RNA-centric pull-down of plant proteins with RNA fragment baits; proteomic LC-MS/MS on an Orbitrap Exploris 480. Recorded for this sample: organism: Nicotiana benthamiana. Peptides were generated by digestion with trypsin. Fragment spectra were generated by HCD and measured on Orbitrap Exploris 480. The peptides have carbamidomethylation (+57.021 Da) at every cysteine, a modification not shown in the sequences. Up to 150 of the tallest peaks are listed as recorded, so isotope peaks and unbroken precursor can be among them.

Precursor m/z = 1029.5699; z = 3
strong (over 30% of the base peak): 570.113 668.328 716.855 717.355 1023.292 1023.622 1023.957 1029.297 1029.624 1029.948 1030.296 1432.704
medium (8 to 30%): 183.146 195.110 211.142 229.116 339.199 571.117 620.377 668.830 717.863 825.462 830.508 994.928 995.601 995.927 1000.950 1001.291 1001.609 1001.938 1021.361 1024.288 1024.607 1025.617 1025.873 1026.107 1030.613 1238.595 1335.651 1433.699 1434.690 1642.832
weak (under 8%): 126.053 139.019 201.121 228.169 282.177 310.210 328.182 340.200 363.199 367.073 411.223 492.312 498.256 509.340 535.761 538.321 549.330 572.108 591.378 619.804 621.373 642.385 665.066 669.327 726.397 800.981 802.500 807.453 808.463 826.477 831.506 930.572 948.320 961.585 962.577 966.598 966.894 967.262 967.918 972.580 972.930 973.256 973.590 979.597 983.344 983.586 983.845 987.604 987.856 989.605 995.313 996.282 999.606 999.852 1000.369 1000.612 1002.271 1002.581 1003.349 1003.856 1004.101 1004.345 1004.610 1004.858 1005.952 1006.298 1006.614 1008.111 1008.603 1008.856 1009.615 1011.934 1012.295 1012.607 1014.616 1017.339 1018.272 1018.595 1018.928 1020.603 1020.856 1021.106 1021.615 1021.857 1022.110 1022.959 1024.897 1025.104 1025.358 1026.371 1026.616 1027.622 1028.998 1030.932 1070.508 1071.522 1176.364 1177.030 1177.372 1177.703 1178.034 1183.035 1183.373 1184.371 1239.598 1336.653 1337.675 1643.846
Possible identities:
* DLVTSPLVPLAPLQPLPPPAPVQSYAYSR	highly likely, 90%
Modified residues: none
Elemental formula: C145H228N34O40
Precursor mass error: +0.9 ppm
Matched intensity: 26%
Bond coverage: 9 of 28
Order not fixed by the main ion series: D1-L2, T4-L7, P9-Q14, P15-L16, P19-A20, P21-R29
Fragment assignments: {"201.121": "a(2)", "229.116": "b(2)", "282.177": "int. PLA", "310.210": "int. PLV", "328.182": "b(3)", "339.199": "int. PLQ", "340.200": "int. PLQ isotope", "363.199": "int. PPPA", "411.223": "b(4)-H2O", "492.312": "int. PLAPL", "498.256": "b(5)-H2O", "535.761": "y(9)++", "549.330": "int. PLQPL", "591.378": "int. PLVPLA", "619.804": "y(11)++", "668.328": "y(12)++", "668.830": "y(12)++ isotope", "669.327": "y(12)++ 2nd isotope", "716.855": "y(13)++", "717.355": "y(13)++ isotope", "717.863": "y(13)++ 2nd isotope", "726.397": "b(7)", "807.453": "b(8)-H2O", "808.463": "b(8)-H2O isotope", "825.462": "b(8)", "1070.508": "y(9)", "1238.595": "y(11)", "1239.598": "y(11) isotope", "1335.651": "y(12)", "1336.653": "y(12) isotope", "1432.704": "y(13)", "1433.699": "y(13) isotope", "1642.832": "y(15)", "1643.846": "y(15) isotope"}